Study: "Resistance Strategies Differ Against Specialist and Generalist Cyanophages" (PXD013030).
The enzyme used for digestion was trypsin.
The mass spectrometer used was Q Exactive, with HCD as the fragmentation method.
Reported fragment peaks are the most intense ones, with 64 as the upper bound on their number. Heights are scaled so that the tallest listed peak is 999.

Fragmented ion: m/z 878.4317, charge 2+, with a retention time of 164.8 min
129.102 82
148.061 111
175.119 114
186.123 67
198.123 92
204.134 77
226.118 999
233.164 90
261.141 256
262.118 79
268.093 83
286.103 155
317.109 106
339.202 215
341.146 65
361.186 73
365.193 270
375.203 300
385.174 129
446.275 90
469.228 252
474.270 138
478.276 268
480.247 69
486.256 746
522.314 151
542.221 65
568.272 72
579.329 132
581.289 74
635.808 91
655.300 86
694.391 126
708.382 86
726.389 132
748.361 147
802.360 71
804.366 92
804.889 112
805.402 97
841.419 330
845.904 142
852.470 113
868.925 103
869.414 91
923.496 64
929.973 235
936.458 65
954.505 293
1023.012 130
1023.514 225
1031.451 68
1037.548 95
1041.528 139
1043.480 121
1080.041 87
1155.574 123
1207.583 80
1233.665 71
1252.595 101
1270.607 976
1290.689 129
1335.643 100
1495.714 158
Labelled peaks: 148.061 y_1; 261.141 y_2; 486.256 y_4; 802.360 y_8; 365.193 b_3; 478.276 b_4; 579.329 b_5; 726.389 b_6; 841.419 b_7; 954.505 b_8; 1041.528 b_9; 1155.574 b_11; 1270.607 b_12; 635.808 b_12 2+; 1495.714 b_14; 748.361 b_14 2+; 469.228 y_4-NH3; 708.382 b_6-H2O; 1023.514 b_9-H2O; 1252.595 b_12-H2O; 869.414 p-H2O 2+; 198.123 int(PQ-CO); 226.118 int(PQ); 317.109 int(SGGD); 339.202 int(PQL); 341.146 int(DPQ)
Sequence: VQHITFDLSGGDPQLE - 99%
PTMs: none; Formula: C77H118N20O27; Mass error: +0.8 ppm; Intensity explained: 62%; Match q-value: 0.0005